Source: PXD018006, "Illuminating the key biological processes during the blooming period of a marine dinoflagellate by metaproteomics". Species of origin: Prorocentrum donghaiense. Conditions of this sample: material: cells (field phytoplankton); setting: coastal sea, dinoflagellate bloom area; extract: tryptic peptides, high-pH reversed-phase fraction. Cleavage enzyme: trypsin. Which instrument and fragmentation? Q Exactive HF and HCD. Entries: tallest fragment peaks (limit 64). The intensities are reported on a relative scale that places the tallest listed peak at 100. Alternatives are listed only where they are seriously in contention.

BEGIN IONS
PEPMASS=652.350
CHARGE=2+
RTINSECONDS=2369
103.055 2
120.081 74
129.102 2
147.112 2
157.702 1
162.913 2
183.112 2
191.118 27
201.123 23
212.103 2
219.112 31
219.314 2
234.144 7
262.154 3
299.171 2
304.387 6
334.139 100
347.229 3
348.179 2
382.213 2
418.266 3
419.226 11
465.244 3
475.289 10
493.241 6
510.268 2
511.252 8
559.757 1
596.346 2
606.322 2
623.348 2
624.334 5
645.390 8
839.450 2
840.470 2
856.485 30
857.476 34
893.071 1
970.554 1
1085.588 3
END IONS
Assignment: FADIPN[Deamidated]GLGAISK
Confidence: 95%
Lower-ranked matches: none
Calculated monoisotopic mass: 1302.6820 Da; Share of listed intensity explained: 80%; Bond coverage: 9 of 12; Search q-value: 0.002; Order taken from the database: F1-A2, P5-N6, G7-L8
Peak annotations: 334.14 b3; 120.08 imm(F); 857.48 y9; 219.11 b2; 191.12 a2; 201.12 int. IS; 475.29 y5; 645.39 y7; 511.25 int. PN[Deamidated]GLGA; 234.14 y2; 347.23 y3; 1085.59 y11; 418.27 y4; 839.45 y9-H2O; 299.17 int. GLGA; 183.11 int. IS-H2O; 129.10 y1-H2O; 147.11 y1; 970.55 y10